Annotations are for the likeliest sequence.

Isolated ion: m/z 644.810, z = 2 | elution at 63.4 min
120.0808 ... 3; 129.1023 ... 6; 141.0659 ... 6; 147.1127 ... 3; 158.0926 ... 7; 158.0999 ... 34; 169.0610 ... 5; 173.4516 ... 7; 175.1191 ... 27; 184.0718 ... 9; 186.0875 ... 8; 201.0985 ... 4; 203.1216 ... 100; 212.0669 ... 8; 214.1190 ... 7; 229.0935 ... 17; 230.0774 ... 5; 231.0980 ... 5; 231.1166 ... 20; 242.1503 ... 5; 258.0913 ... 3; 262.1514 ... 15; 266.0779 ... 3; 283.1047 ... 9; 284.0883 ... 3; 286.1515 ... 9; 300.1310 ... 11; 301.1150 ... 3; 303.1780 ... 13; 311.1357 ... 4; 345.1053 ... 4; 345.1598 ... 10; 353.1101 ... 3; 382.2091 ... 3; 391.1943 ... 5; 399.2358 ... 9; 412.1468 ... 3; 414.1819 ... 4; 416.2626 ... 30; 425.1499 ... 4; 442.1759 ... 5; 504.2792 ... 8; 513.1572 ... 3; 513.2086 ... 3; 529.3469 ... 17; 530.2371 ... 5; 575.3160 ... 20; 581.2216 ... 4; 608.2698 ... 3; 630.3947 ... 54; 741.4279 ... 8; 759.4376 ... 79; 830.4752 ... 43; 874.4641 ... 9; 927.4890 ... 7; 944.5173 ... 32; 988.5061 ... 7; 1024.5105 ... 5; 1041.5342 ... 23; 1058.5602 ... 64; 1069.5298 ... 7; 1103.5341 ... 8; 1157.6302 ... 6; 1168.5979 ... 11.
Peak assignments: y1 +R = 175.12, y2 +S = 262.15, y3 +E = 391.19, y4 +L = 504.28, y5 +A = 575.32, y7 +LA = 759.44, y8 +D = 874.46, y9 +N = 988.51, y10 +D = 1103.53, b2 +AN = 186.09, b3 +D = 301.12, y7-H2O = 741.43, b2-NH3 = 169.06, b3-H2O = 283.10, b3-NH3 = 284.09, b5-NH3 = 513.16, a2 = 158.09, int DND = 345.11
Top hit: ANDNDLAALESR (confidence 99%)
Calculated monoisotopic mass: 1287.6055 Da
Intensity explained: 26%
From protein: Transcription termination factor Rho (rho, Q8RG42)
Species: Fusobacterium nucleatum
Precursor neutral mass: 1287.605 Da
Probable second peptide in the scan: MVNNAETILQR [z=2] - b2 = 231.12, y2 = 303.18, b3 = 345.16, y3 = 416.26, y4 = 529.35, b5 = 530.24, y5 = 630.39, y7 = 830.48, y8 = 944.52, y9 = 1058.56, y10 = 1157.63

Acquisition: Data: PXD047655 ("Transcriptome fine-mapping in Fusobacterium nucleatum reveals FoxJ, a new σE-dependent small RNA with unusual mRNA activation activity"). Source species: Fusobacterium nucleatum subsp. nucleatum ATCC 23726. The study maps transcript 5' and 3' ends in Fusobacterium nucleatum and characterises FoxJ, a sigma E-dependent small RNA. Proteomics compared cells overexpressing FoxJ from a plasmid with empty-plasmid controls, by analysis of an excised SDS gel band and by label-free total proteome analysis. Conditions of this sample: strain: ATCC 23726; material: cells; genome: NZ_CP028109.1. Digested with trypsin. Run on Orbitrap Fusion, fragmented with HCD.